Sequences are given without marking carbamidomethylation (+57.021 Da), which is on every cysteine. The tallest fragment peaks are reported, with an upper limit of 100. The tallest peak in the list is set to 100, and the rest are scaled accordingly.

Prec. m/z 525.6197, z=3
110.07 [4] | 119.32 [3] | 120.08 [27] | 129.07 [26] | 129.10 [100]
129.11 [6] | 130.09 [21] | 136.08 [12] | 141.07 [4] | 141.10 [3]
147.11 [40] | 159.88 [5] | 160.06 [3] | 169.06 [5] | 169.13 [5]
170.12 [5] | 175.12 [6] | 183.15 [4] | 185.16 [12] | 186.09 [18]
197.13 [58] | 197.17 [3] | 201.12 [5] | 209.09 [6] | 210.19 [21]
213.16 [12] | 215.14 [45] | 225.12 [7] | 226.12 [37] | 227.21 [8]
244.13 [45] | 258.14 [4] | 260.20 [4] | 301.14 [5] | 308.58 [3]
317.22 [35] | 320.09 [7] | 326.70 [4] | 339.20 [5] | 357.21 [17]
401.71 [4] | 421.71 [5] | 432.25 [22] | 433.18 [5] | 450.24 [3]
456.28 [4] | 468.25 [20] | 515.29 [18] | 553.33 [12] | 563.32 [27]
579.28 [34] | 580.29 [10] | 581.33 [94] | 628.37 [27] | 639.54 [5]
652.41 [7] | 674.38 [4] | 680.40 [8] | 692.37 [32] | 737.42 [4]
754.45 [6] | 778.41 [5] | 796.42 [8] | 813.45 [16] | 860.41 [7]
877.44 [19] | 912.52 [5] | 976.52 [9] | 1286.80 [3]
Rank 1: EIDKIVGQLM[+15.9949]DGLK [99%]
Modified residues: oxidation on M10
Elemental formula: C68H119N17O23S
Calculated monoisotopic mass: 1573.8385 Da
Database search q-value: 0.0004
Organism: Homo sapiens
Neutral mass: 1573.837 Da
Explained peaks: 129.10 y1-H2O+; 581.33 b5-H2O+; 215.14 a2+; 147.11 y1+; 317.22 y3+; 579.28 y5+; 692.37 y6+; 628.37 y6-CH4SO+; 432.25 y4+; 130.09 y1-NH3+; 468.25 b4-H2O+; 877.44 y8+; 515.29 y5-CH4SO+; 357.21 int IDK; 813.45 y8-CH4SO+; 976.52 y9+; 680.40 b6-H2O+; 860.41 y8-NH3+; 320.09 int M[+15.9949]DG; 225.12 b2-H2O+; 433.18 int LM[+15.9949]DG; 912.52 y9-CH4SO+; 401.71 y7-H2O++; 737.42 b7-H2O+; 456.28 int DKIV; 260.20 y2+

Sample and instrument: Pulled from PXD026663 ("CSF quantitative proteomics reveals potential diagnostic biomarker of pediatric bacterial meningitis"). Species sampled: Homo sapiens. Conditions of this sample: material: cerebrospinal fluid. Digestion: trypsin. Tandem mass spectra were obtained on Q Exactive. The software merged each recognised isotope cluster into one peak at charge 1.